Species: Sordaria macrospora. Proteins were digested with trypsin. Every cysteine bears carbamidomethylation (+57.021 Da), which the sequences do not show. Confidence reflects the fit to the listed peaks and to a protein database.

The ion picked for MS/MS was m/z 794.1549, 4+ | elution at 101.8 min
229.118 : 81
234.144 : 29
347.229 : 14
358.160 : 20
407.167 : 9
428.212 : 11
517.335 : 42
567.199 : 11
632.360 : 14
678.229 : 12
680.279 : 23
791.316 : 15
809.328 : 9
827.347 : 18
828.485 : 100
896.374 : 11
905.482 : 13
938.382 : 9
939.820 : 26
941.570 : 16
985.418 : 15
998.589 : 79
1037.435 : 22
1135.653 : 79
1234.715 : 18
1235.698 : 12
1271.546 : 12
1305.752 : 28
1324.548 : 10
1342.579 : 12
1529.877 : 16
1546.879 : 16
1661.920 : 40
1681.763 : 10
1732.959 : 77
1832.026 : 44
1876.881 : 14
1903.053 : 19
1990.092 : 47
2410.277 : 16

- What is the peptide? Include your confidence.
  #1 DIEPDGHCLFSAVADQLAVHGLPVDGLLSK [99%]

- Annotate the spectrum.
  234.14	y2 +SK
347.23	y3 +L
517.34	y5 +GL
632.36	y6 +D
828.49	y8 +PV
941.57	y9 +L
998.59	y10 +G
1135.65	y11 +H
1234.72	y12 +V
1305.75	y13 +A
1661.92	y16 +DQL
1732.96	y17 +A
1832.03	y18 +V
1903.05	y19 +A
1990.09	y20 +S
2410.28	y23 +CLF
229.12	b2 +DI
358.16	b3 +E
1037.44	b9
1271.55	b11 +FS
1342.58	b12 +A
1529.88	y15-NH3
407.17	PDGH internal
428.21	ADQL internal
567.20	PDGHC internal
680.28	PDGHCL internal

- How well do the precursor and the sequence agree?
  The expected m/z is 794.1539, making the error +1.3 ppm.

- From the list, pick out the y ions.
  y2, y3, y5, y6, y8, y9, y10, y11, y12, y13, y16, y17, y18, y19, y20 and y23.

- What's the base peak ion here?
  The peak at m/z 828.485 is the ion y8, which here means the last 8 residues (PVDGLLSK), charge 1+.